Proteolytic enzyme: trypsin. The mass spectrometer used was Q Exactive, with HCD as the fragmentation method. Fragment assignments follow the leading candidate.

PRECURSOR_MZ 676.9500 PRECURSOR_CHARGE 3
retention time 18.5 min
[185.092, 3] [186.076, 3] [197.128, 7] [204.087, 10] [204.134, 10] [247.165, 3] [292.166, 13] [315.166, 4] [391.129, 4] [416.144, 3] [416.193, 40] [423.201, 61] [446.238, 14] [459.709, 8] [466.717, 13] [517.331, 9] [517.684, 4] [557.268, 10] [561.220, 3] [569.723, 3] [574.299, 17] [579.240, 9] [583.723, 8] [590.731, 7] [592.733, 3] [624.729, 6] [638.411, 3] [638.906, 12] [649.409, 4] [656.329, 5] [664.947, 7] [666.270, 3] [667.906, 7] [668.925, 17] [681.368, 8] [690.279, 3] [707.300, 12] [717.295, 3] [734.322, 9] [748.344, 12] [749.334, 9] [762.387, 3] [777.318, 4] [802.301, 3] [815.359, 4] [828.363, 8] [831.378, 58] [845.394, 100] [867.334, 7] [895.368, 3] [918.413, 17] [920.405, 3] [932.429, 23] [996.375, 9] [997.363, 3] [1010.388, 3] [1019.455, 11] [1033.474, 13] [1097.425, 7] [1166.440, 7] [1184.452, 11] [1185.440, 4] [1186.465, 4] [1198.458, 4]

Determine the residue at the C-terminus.
Lysine [K].

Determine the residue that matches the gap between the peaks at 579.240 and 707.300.
Gap of 128.060 observed, consistent with residue mass 128.059 for glutamine (Q).

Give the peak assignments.
int SP 185.09; y2 204.13; b2 292.17; y3-NH3 315.17; int C[Carbamidomethyl]ET 391.13; int DGDQ 416.14; y7(2+) 423.20; y4 446.24; y8(2+) 466.72; y5-NH3 557.27; y5 574.30; b5 579.24; b10-H2O(2+) 583.72; b10(2+) 592.73; b6-NH3 690.28; b6 707.30; y12-NH3(2+) 717.30; y6 748.34; y7-NH3 828.36; y7 845.39; b7 867.33; y8 932.43; b8 996.38; y9 1033.47; b9 1097.43; b10-H2O 1166.44; b10 1184.45

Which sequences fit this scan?
YKDGDQC[Carbamidomethyl]ETSPC[Propionamide]QNQGK
P(correct): 0.90

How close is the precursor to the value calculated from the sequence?
The mass error is -1.5 ppm, as the calculated m/z is 676.9510.

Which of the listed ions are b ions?
b2, b5, b6, b7, b8, b9 and b10.

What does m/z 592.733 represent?
The peak at m/z 592.733 is assigned to b10(2+), which represents the first 10 residues (YKDGDQCETS), charge 2+.

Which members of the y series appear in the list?
y2, y4, y5, y6, y7, y8 and y9.